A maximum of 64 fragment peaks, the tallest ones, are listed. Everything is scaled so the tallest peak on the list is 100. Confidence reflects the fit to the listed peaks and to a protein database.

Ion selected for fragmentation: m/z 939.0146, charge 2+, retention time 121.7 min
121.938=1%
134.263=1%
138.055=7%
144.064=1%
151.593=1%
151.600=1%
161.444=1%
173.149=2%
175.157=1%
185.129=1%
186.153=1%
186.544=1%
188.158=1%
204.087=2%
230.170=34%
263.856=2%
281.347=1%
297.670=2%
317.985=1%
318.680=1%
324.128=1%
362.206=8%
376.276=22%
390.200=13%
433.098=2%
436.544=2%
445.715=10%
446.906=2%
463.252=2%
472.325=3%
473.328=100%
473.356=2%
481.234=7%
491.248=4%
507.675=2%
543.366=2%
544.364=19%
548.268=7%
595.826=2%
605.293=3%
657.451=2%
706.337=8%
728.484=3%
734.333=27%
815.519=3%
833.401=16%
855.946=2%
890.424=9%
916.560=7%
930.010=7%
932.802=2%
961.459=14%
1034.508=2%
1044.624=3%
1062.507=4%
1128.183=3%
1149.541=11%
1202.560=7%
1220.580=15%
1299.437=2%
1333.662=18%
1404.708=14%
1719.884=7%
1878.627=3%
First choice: [+229.1629]-C[+57.0215]TGGEVGATSALAPK[+229.1629]
Match probability: 0.99
PTMs: a TMT 6/10/11-plex tag on the N-terminus, carbamidomethylation on C1 and a TMT 6/10/11-plex tag on K15
Calculated mass: 1876.0130 Da
Mass error: +0.9 ppm
Matched intensity: 82%
Bonds covered: 14 of 14
Protein: Large ribosomal subunit protein uL11 (RPL12, P30050)
Protein's organism: Homo sapiens
Peak assignments: internal-AL = 185.129, whole tag = 230.170, a1 = 362.206, y1 = 376.276, b1 = 390.200, a2 = 463.252, y2 = 473.328, b2 = 491.248, y3 = 544.364, b3 = 548.268, b4 = 605.293, y4 = 657.451, a5 = 706.337, y5 = 728.484, b5 = 734.333, y6 = 815.519, b6 = 833.401, b7 = 890.424, y7 = 916.560, precursor-H2O++ = 930.010, b8 = 961.459, a9 = 1034.508, y9 = 1044.624, b9 = 1062.507, b10 = 1149.541, b11-H2O = 1202.560, b11 = 1220.580, b12 = 1333.662, b13 = 1404.708

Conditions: The origin of the sample is Homo sapiens. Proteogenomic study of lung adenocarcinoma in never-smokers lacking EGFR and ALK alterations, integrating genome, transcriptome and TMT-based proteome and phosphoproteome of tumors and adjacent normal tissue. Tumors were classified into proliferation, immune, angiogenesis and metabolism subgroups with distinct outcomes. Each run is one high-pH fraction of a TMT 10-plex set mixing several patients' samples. Conditions of this sample: material: lung tissue; clinical group: never-smoker lung adenocarcinoma without EGFR or ALK alteration; extract: tryptic peptides, high-pH reversed-phase fraction, global proteome; fraction: 16. The proteins were cleaved with trypsin. Mass spectrometer Q Exactive, fragmentation HCD.